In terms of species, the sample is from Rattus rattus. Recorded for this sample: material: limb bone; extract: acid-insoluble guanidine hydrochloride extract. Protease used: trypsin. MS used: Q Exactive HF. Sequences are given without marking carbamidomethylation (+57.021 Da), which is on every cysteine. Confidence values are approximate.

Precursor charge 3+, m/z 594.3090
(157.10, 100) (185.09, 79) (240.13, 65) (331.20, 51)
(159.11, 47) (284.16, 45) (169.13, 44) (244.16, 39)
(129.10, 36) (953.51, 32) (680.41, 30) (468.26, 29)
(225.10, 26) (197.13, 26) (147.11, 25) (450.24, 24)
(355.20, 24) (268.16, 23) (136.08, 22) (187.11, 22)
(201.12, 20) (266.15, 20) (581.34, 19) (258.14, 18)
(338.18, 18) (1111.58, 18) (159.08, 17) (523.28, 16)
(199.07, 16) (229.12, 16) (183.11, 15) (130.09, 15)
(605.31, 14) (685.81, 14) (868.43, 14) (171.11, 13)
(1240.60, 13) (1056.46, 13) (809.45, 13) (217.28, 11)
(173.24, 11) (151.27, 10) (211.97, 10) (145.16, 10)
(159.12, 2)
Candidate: SPVASVESASGEVLHSPK
P(correct): 99%
Formula: C76H125N21O28
Calculated monoisotopic mass: 1779.9003 Da
Intensity explained: 86%
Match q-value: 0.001
From protein: Alpha-2-HS-glycoprotein (Ahsg, P24090)
Residues: 309-326
Specificity: one end was not made by the enzyme
Marked peaks:
y1-H2O: 129.10
y1-NH3: 130.09
y1: 147.11
a2: 157.10
AS internal: 159.08
SV-CO internal: 159.11
PV-CO internal: 169.13
VA internal: 171.11
b2: 185.09
SV internal: 187.11
PV internal: 197.13
VE-CO internal: 201.12
HS internal: 225.10
VE internal: 229.12
VAS-H2O internal: 240.13
y2: 244.16
VAS internal: 258.14
b3-H2O: 266.15
PVA internal: 268.16
b3: 284.16
y3: 331.20
LHS internal: 338.18
b4: 355.20
y4-H2O: 450.24
y4: 468.26
b6-H2O: 523.28
y5: 581.34
y6: 680.41
y7: 809.45
y9: 953.51
y11: 1111.58
y12: 1240.60